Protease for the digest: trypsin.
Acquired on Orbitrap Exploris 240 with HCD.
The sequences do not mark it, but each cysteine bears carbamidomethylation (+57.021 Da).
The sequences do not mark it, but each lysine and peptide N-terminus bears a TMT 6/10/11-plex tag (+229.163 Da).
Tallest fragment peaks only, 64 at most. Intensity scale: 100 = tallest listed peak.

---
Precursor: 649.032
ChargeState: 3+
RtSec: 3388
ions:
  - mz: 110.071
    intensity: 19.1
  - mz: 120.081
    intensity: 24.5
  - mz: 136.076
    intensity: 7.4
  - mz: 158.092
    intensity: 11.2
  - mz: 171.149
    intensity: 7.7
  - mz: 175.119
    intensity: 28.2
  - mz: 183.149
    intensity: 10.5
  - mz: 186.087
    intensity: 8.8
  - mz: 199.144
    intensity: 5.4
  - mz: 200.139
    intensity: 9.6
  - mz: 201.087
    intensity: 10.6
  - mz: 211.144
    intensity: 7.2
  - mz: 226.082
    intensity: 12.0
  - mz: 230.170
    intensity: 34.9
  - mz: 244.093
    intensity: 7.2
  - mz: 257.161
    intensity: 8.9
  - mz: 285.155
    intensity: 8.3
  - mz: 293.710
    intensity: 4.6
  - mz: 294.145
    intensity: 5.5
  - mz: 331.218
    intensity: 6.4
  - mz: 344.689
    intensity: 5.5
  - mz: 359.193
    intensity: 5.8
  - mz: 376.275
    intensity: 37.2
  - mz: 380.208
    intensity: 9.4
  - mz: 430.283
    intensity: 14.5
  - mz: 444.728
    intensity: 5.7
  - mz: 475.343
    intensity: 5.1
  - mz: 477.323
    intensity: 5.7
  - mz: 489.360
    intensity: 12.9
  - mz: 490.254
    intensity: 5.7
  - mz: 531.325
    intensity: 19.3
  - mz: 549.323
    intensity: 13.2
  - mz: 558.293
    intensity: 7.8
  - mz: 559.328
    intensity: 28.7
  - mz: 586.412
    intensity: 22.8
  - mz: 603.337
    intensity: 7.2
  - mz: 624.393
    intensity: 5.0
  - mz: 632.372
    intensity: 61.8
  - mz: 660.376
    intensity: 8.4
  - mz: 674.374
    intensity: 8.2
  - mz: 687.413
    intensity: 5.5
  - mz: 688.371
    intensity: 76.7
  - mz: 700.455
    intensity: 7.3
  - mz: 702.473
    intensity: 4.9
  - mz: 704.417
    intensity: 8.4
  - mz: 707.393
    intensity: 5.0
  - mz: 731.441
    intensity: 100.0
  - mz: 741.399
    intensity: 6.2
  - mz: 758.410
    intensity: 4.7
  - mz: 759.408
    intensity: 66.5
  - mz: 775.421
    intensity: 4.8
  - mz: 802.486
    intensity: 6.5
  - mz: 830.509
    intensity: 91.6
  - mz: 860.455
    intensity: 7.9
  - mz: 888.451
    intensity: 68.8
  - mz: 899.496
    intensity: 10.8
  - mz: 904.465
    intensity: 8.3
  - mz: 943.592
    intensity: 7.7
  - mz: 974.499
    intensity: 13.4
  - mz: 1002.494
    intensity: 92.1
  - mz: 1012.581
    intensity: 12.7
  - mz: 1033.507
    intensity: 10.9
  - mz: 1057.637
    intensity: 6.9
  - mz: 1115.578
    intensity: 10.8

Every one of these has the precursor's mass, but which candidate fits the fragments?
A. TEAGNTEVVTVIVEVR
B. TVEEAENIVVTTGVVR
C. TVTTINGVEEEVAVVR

Answer: B
Matching b and y ions: 2 for A, 16 for B and 6 for C.

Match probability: 99%
Assignments:
- 158.09: y1-NH3+
- 171.15: int(VV-CO)
- 175.12: y1+
- 199.14: int(VV)
- 201.09: int(EA)
- 226.08: int(EN-H2O)
- 230.17: cleaved tag
- 244.09: int(EN)
- 257.16: y2-NH3+
- 331.22: b1+
- 359.19: int(VTTG)
- 430.28: b2+
- 531.33: y5+
- 559.33: b3+
- 632.37: y6+
- 660.38: a4+
- 688.37: b4+
- 731.44: y7+
- 741.40: b5-H2O+
- 758.41: y14++
- 759.41: b5+
- 830.51: y8+
- 860.46: a6+
- 888.45: b6+
- 943.59: y9+
- 974.50: a7+
- 1002.49: b7+
- 1057.64: y10+
- 1115.58: b8+